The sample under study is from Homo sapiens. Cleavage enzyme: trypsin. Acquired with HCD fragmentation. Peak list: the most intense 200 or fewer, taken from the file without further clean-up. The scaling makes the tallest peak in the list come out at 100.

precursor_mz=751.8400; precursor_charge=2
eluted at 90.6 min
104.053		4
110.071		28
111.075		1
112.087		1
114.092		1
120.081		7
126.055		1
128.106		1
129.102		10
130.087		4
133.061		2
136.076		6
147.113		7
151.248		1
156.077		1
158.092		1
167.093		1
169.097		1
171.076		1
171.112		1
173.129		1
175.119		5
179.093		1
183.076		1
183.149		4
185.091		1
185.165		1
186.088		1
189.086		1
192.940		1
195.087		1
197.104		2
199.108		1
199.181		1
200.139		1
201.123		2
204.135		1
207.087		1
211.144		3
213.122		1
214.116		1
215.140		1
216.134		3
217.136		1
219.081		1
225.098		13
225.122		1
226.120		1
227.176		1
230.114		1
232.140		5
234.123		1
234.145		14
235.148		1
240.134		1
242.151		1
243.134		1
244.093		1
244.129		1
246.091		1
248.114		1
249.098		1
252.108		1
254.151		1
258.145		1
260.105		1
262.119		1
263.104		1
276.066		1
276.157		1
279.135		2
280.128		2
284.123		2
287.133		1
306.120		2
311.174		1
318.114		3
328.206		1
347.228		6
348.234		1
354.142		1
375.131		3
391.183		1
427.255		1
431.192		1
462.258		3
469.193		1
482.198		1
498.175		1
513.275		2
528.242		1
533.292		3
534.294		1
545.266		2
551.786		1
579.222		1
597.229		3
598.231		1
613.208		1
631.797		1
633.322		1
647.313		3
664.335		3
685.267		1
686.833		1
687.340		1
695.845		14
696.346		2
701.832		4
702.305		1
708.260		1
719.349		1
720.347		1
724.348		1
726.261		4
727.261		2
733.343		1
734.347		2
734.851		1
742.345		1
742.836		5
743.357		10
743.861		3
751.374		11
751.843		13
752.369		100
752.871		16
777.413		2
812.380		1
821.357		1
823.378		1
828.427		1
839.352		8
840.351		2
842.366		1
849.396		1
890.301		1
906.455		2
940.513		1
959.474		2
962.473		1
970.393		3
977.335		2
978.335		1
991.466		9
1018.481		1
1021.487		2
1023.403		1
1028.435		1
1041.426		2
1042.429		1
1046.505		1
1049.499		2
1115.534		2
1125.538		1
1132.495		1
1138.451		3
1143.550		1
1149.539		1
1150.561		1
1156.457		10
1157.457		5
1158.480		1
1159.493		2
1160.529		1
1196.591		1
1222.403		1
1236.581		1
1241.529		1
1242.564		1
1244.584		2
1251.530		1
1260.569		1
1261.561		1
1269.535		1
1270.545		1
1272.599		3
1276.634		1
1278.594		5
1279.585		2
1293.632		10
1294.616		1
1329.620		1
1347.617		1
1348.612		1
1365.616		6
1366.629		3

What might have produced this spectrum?
1. HSEQDELMADISK | high, 85%
2. anything else | very low, 15%

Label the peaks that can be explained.
immonium M 104.053
immonium H 110.071
immonium H+i 111.075
y1-H2O 129.102
y1-NH3 130.087
y1 147.113
internal IS-CO 173.129
a2 197.104
internal IS 201.123
b2-H2O 207.087
internal EL-CO 215.140
y2-H2O 216.134
y2-H2O+i 217.136
b2 225.098
internal EL-H2O 225.122
y2 234.145
y2+i 235.148
internal EL 243.134
internal QD 244.093
internal MAD 318.114
y3 347.228
y3+i 348.234
b3 354.142
internal LMAD 431.192
y4 462.258
b4 482.198
y5 533.292
y5+i 534.294
b5-H2O 579.222
b5 597.229
b5+i 598.231
y6-NH3 647.313
y6 664.335
b6-H2O 708.260
b6 726.261
b6+i 727.261
precursor-H2O^2 742.836
precursor^2 751.843
y7 777.413
b7 839.352
b7+i 840.351
y8 906.455
b8 970.393
y9 1021.487
b9-H2O 1023.403
b9 1041.426
b9+i 1042.429
b10-H2O 1138.451
y10 1149.539
b10 1156.457
b10+i 1157.457
b11-H2O 1251.530
y11-H2O 1260.569
b11 1269.535
b11+i 1270.545
y11 1278.594
y12-H2O 1347.617
y12-H2O+i 1348.612
y12 1365.616
y12+i 1366.629